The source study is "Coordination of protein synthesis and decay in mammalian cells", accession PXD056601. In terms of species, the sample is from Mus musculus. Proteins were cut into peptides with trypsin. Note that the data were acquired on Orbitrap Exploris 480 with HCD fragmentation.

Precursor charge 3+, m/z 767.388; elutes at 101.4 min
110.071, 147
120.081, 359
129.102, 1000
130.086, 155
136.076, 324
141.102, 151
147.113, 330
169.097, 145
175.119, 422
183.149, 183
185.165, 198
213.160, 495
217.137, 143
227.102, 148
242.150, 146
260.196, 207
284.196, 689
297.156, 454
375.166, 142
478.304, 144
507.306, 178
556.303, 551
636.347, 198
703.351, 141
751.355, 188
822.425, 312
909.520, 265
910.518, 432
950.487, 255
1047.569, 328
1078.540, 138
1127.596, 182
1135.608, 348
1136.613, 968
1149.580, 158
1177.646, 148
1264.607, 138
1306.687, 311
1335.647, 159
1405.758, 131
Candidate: PAQLGAQGLEADAQQWEFGKR (confidence 99%)
Modified residues: none | Theoretical neutral mass: 2299.1345 Da | Cleavages seen: 11 of 20 | Source protein: 182 kDa tankyrase-1-binding protein (Tnks1bp1, P58871)
Matched peaks: 120.081 [immonium F], 141.102 [a2], 169.097 [b2], 175.119 [y1], 242.150 [int LGA], 297.156 [b3], 507.306 [y4], 636.347 [y5], 822.425 [y6], 950.487 [y7], 1078.540 [y8], 1149.580 [y9], 1264.607 [y10], 1335.647 [y11]